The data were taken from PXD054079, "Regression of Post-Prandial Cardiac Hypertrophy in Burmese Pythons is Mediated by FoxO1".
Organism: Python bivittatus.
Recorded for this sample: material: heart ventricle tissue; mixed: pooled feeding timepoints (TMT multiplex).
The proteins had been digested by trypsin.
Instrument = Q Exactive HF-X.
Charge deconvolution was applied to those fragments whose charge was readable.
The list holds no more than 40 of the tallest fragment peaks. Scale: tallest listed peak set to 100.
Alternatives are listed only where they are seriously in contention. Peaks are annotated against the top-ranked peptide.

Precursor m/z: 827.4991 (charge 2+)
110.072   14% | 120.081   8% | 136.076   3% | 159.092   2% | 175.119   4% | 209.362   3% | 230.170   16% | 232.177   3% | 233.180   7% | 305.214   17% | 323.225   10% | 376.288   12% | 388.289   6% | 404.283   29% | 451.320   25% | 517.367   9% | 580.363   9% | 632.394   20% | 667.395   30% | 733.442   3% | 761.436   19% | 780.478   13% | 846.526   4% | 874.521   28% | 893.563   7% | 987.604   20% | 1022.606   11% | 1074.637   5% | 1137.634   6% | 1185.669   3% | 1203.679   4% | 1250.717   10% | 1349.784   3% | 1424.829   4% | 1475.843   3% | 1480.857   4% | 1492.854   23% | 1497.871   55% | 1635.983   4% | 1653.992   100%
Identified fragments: y1 = 451.320, y2 = 580.363, y3 = 667.395, y4 = 780.478, y5 = 893.563, y6 = 1022.606, y7 = 1137.634, y8 = 1250.717, b1 = 404.283, b2 = 517.367, b3 = 632.394, b4 = 761.436, b5 = 874.521, b6 = 987.604, b7 = 1074.637, b8 = 1203.679, b8-18 = 1185.669, a1 = 376.288, a4 = 733.442, a5 = 846.526, parent = 1653.992, cleaved tag = 305.214
Interpretation: (tmtpro)-VLDELISEK(tmtpro)
Assignment confidence: confident, 99%
PTMs: a TMTpro tag on the N-terminus and a TMTpro tag on K9
Molecular formula: C62[13C]14H130N12[15N]4O23
Precursor mass error: -0.6 ppm
Cleavages seen: 8 of 8
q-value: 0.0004
Source protein: Dystrophin-like (LOC103062955, A0A9F5MVI1)
Residues: 1213-1221
Order not shown by the fragments: none